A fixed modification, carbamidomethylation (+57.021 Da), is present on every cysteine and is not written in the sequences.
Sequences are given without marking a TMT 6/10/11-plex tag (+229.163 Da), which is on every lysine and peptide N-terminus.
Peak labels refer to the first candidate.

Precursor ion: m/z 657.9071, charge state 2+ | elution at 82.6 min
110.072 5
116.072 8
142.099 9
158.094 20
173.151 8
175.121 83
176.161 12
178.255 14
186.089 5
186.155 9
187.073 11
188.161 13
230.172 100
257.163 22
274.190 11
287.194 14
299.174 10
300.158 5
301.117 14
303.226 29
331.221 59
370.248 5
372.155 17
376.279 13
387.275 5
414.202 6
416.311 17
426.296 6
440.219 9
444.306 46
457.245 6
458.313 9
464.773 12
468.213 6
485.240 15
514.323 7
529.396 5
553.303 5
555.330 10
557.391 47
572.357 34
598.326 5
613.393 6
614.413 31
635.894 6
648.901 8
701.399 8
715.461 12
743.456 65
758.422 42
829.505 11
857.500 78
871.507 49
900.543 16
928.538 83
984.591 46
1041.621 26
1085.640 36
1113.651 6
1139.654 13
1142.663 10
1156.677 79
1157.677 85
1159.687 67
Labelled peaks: 158.094 -> y1-NH3, 175.121 -> y1, 186.089 -> internal NA, 187.073 -> internal GE, 230.172 -> intact tag, 257.163 -> y2-NH3, 274.190 -> y2, 299.174 -> internal NAI, 300.158 -> internal LGE, 301.117 -> internal GEN, 303.226 -> a1, 331.221 -> b1, 370.248 -> y3-NH3, 372.155 -> internal GENA, 387.275 -> y3, 414.202 -> internal LGEN, 416.311 -> a2, 426.296 -> b2-H2O, 444.306 -> b2, 458.313 -> y4, 529.396 -> a3, 555.330 -> y5-NH3, 557.391 -> b3, 572.357 -> y5, 614.413 -> b4, 648.901 -> parent-H2O^2+, 701.399 -> y6, 715.461 -> a5, 743.456 -> b5, 758.422 -> y7, 829.505 -> a6, 857.500 -> b6, 871.507 -> y8, 900.543 -> a7, 928.538 -> b7, 984.591 -> y9, 1041.621 -> b8
Proposed peptide: TILGENAIVR [99%]
Elemental formula: C55[13C]4H104N15[15N]O17 | Mass error: +9.6 ppm | Cleavages seen: 9 of 9 | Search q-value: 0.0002 | Protein match: Glucose-1-phosphate adenylyltransferase (glgC, B8G1G5) | Protein's organism: Desulfitobacterium hafniense | Measured neutral mass: 1313.800 Da

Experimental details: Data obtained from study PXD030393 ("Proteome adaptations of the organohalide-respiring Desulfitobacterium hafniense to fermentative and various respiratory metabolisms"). The sample is from Desulfitobacterium hafniense DCB-2. Experimental condition: strain: DCB-2; material: cells; extract: OFF-Gel peptide fraction; fraction: 07. Peptides were produced with trypsin as the protease. Instrument: Orbitrap Fusion Lumos (fragmentation by HCD).